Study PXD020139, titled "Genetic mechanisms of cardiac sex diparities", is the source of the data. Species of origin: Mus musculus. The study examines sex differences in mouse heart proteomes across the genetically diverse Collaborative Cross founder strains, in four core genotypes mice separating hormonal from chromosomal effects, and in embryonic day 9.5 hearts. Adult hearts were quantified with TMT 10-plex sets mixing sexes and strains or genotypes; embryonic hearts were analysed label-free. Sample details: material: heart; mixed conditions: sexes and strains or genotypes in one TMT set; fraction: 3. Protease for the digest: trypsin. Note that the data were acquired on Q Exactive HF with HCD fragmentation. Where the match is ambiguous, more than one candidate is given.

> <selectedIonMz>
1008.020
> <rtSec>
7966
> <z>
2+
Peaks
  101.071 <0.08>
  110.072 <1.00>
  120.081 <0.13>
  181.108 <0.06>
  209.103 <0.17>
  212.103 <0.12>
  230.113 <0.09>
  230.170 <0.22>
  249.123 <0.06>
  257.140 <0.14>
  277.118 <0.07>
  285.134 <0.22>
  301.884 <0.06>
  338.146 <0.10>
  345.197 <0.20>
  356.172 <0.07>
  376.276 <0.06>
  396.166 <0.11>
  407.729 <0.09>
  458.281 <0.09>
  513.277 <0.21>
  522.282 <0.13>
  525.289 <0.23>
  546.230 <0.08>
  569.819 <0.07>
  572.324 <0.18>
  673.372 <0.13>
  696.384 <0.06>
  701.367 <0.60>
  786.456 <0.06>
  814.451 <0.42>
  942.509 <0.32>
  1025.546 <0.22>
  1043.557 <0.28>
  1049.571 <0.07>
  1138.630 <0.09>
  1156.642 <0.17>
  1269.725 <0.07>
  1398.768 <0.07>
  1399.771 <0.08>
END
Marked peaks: 546.230 -> y4, 345.197 -> b1, 458.281 -> b2, 572.324 -> b3, 701.367 -> b4, 814.451 -> b5, 942.509 -> b6, 1043.557 -> b7, 1156.642 -> b8, 1269.725 -> b9, 1398.768 -> b10, 1025.546 -> b7-18, 1138.630 -> b8-18, 673.372 -> a4, 786.456 -> a5, 181.108 -> internal AH-28, 209.103 -> internal AH, 212.103 -> internal QT-18, 230.113 -> internal QT, 249.123 -> internal FE-28, 257.140 -> internal HF-28, 277.118 -> internal FE, 285.134 -> internal HF, 338.146 -> internal EAH, 356.172 -> internal AHF, 101.071 -> imm(Q), 110.072 -> imm(H), 120.081 -> imm(F), 230.170 -> intact tag, 1399.771 -> b10 iso1
Candidates:
- [TMT6plex]-DLNELQTLIEAHFEN: very strong, 99%
Chemical formula: C86[13C]4H140N21[15N]O30
Monoisotopic mass: 2014.0210 Da
Share of listed intensity explained: 84%
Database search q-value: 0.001
From protein: Troponin T, cardiac muscle (Tnnt2, P50752)
Position in protein: 111-125
Species: Mus musculus
Neutral mass: 2014.025 Da
Order not shown by the fragments: H12-N15